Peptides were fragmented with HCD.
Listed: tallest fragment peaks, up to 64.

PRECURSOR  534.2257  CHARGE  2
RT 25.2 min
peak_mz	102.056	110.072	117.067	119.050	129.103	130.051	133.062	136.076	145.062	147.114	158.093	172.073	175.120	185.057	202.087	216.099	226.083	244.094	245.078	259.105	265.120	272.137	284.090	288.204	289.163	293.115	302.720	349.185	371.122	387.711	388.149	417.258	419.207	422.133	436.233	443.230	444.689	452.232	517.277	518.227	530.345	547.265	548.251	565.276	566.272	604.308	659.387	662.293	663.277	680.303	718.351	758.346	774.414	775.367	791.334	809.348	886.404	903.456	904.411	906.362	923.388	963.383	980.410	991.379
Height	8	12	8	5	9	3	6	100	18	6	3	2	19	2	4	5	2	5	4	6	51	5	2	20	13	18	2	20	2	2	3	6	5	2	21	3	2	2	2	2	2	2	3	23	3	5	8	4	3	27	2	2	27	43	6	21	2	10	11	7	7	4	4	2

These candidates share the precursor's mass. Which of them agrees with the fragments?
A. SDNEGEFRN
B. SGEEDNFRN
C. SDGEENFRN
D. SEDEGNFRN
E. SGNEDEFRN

Option E: SGNEDEFRN.

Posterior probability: 99%
Assignments: 133.062 [y1] | 289.163 [y2] | 436.233 [y3] | 565.276 [y4] | 680.303 [y5] | 809.348 [y6] | 923.388 [y7] | 980.410 [y8] | 145.062 [b2] | 259.105 [b3] | 388.149 [b4] | 272.137 [y2-NH3] | 419.207 [y3-NH3] | 547.265 [y4-H2O] | 548.251 [y4-NH3] | 662.293 [y5-H2O] | 663.277 [y5-NH3] | 791.334 [y6-H2O] | 906.362 [y7-NH3] | 963.383 [y8-NH3] | 371.122 [b4-NH3] | 117.067 [a2] | 102.056 [E immonium]